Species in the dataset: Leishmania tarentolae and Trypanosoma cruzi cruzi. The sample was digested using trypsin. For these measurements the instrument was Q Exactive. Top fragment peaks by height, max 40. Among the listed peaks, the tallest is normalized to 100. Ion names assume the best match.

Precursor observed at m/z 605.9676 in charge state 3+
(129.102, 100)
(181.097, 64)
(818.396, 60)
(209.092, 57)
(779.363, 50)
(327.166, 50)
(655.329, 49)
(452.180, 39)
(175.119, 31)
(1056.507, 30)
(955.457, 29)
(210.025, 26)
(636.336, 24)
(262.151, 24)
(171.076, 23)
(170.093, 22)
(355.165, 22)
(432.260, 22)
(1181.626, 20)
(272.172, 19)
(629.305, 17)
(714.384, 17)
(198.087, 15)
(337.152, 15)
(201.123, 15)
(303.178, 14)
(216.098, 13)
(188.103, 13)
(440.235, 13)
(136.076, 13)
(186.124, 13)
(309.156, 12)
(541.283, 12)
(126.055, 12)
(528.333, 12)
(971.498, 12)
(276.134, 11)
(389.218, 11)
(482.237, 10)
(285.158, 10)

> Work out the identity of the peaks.
175.12: y1, 303.18: y2, 440.24: y3, 541.28: y4, 655.33: y5, 818.40: y6, 955.46: y7, 1056.51: y8, 216.10: b2, 198.09: b2-H2O, 355.17: b4-NH3, 482.24: b5-H2O, 629.31: b6-H2O, 188.10: a2, 285.16: int GVQ, 389.22: int QFL, 136.08: Y immonium

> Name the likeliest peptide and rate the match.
{"QSGVQFLTHYNTHQR": "99%"}

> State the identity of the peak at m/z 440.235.
m/z 440.235 is due to y3, that is, the last 3 residues (HQR), charge 1+.

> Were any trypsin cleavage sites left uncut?
It has none.

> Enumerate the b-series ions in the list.
b2.